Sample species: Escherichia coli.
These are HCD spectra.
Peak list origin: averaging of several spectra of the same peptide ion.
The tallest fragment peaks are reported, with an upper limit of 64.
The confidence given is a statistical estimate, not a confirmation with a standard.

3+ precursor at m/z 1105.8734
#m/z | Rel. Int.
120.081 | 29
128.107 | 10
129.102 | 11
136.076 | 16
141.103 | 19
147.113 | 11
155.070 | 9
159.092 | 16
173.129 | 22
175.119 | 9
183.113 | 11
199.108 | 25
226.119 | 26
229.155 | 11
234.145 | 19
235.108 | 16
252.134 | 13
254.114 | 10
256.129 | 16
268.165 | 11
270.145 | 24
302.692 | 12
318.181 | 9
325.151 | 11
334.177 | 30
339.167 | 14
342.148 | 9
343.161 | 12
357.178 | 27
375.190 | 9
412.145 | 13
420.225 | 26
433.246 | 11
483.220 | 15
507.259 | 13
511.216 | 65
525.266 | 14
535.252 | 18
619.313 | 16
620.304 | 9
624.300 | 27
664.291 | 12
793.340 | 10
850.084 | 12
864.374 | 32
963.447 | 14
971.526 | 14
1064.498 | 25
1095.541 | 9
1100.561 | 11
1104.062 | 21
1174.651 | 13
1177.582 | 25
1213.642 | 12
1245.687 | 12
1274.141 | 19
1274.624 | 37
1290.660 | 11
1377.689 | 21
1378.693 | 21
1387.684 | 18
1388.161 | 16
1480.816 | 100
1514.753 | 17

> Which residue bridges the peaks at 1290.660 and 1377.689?
gap=87.029; residue=serine (S); residue mass=87.032

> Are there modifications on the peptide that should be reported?
None to report.

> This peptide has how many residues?
30 residues.

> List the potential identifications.
VTSSPAPEPQDPSVYFVHSILTVAEEDWSK
Assignment confidence: firm
Competing matches: nothing close

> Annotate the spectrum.
1274.624 y(22)²⁺ M+1
864.374 y(7)
120.081 imm F
357.178 b(4)-H2O
624.300 int(PQDPSV)
226.119 int(PQ)
420.225 y(3)
1177.582 y(10)
1064.498 y(9)
270.145 b(3)-H2O
173.129 a(2)
1378.693 y(12) M+1
1377.689 y(12)
1104.062 y(19)²⁺
234.145 y(2)
1274.141 y(22)²⁺
535.252 y(4)
1514.753 y(13)
256.129 int(SPA)
136.076 imm Y
159.092 imm W
525.266 b(6)-H2O
963.447 y(8)
664.291 y(5)
343.161 int(SSPA)
147.113 y(1)
183.113 b(2)-H2O
129.102 y(1)-H2O
1290.660 y(11)
793.340 y(6)
375.190 b(4)
620.304 int(PAPEPQ)
1095.541 y(19)-NH3²⁺

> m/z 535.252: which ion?
The m/z 535.252 peak is y(4), meaning the last 4 residues (DWSK), charge 1+.

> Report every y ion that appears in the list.
y1, y2, y3, y4, y5, y6, y7, y8, y9, y10, y11, y12, y13, y19 and y22.

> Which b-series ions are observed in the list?
b4.